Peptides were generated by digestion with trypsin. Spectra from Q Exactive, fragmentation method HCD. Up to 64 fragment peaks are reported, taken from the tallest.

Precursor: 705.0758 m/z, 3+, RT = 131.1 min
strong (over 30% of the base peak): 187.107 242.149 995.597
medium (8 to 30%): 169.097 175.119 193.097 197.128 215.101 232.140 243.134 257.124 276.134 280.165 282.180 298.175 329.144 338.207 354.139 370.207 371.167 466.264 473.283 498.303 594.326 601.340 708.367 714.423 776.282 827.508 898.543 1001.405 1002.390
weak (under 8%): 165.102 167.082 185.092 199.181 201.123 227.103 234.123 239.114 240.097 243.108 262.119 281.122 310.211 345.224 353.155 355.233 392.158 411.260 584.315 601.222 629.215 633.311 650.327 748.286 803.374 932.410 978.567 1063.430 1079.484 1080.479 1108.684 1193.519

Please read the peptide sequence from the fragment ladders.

Charge 3+ and m/z 705.0758 put the neutral mass of the precursor at 2112.206 Da.

y series, C-terminal end first, starting from the mass of water plus a proton (19.018):
y1 175.119: +156.101 = R
y2 232.140: +57.021 = G
y3 345.224: +113.084 = L/I
y4 473.283: +128.059 = Q
y5 601.340: +128.057 = Q
y6 714.423: +113.083 = L/I
y7 827.508: +113.085 = L/I
y8 898.543: +71.035 = A
y9 995.597: +97.054 = P
y10 1108.684: +113.087 = L/I
Spacing between the final y ion and MH+: 1004.53 = a gap, left open

For the b series, read from the N-terminus and start from a proton (1.007):
b? 338.207: +337.200 = a gap, left open
b? 466.264: +128.057 = Q
b? 594.326: +128.062 = Q
b? 708.367: +114.041 = N

From b 708.367, y 1108.684 and the neutral mass: 297.17 = a gap, left open

These singly charged ions give only part of the sequence: [337.200 Da]QQN[297.17 Da]LPALLQQLGR. L = Leu or Ile.

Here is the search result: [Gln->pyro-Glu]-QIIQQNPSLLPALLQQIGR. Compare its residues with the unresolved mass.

337.200: [Gln->pyro-Glu]-QII, 337.200 by calculation
297.17: PSL, 297.169 by calculation
The whole peptide comes to 2112.206 Da, against 2112.206 measured.

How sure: almost certain
Fragment ions:
y9	995.597
internal IQ	242.149
internal PA	169.097
y5	601.340
y6	714.423
y7	827.508
b6	708.367
y9^2+	498.303
y8	898.543
internal LPA	282.180
b3	338.207
internal QQ	257.124
y4	473.283
y2	232.140
y1	175.119
a2	197.128
b4	466.264
b5	594.326
internal PSL	298.175
internal PSL-H2O	280.165
internal QQN	371.167
internal IQQ	370.207
y10	1108.684
y3	345.224
internal QN	243.108
internal SL	201.123
a3	310.211
y5-NH3	584.315
y9-NH3	978.567
internal PSLL	411.260
internal PS-H2O	167.082
internal PS	185.092
internal IIQ	355.233